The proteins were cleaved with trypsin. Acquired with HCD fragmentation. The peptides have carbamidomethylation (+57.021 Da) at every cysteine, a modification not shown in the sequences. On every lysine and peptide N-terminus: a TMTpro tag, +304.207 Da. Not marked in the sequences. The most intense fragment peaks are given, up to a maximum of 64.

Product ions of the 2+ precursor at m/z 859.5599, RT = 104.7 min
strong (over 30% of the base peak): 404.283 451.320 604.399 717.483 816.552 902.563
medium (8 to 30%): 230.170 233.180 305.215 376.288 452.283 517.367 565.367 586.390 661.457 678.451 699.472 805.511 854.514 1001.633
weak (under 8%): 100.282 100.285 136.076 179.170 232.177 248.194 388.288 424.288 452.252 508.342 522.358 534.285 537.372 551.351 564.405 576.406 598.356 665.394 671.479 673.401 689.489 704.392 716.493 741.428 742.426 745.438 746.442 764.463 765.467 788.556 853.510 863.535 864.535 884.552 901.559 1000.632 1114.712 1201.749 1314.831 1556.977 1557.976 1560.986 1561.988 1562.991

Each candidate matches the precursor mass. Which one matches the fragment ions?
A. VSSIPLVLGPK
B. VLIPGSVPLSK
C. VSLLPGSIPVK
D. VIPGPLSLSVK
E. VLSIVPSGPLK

Answer: E
b and y ions with a match: 5 for A, 6 for B, 8 for C, 5 for D and 15 for E.

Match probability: 99%
What each peak is:
305.215: tag ion
376.288: a1
404.283: b1
451.320: y1
452.252: int(PSGPL)
517.367: b2
564.405: y2
576.406: a3
586.390: b3-18
604.399: b3
661.457: y3
689.489: a4
699.472: b4-18
717.483: b4
788.556: a5
805.511: y5
816.552: b5
884.552: y6-18
902.563: y6
1000.632: b7
1001.633: y7
1114.712: y8
1201.749: y9
1314.831: y10